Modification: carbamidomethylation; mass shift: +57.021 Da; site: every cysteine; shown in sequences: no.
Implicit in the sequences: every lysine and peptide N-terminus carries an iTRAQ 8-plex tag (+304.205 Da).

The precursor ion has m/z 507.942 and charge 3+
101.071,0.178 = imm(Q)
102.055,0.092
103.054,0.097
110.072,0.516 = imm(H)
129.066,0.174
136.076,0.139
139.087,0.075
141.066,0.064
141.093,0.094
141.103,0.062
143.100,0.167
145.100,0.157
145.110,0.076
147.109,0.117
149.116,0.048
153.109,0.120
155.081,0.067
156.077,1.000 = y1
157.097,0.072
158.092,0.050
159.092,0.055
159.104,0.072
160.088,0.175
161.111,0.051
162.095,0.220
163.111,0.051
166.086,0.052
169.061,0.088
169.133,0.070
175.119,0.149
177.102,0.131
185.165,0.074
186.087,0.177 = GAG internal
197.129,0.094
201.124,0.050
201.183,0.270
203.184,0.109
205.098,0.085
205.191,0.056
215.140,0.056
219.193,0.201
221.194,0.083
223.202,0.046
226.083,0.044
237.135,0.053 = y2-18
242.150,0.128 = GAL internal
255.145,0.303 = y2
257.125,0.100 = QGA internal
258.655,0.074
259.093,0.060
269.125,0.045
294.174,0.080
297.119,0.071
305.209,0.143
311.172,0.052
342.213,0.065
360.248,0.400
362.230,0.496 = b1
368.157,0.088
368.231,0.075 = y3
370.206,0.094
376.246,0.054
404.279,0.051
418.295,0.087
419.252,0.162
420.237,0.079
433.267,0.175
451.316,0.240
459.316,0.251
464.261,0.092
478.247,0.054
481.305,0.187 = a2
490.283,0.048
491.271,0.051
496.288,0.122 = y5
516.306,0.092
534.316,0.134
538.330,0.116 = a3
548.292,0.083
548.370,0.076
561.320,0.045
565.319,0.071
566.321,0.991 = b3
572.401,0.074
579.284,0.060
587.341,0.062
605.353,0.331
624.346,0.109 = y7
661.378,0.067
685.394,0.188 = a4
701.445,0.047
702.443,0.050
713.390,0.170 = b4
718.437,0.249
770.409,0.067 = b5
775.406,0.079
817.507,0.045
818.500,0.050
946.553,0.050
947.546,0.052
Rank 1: GFGFGQGAGALVH
Confidence in the match: very strong, 99%
PTMs: only the fixed ones; Formula: C63[13C]7H104N19[15N]O18; Protein's organism: Homo sapiens; Precursor neutral mass: 1520.804 Da; Cleavage: one end was not made by the enzyme; Residues whose order the peaks leave open: F2-G3, G7-A8, G9-A10

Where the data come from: The analysed material came from Homo sapiens. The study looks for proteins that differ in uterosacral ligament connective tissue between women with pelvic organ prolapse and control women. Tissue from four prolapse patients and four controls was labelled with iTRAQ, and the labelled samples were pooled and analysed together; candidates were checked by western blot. Sample conditions: material: uterosacral ligament connective tissue. Proteins were digested with trypsin. Spectra were acquired on Q Exactive.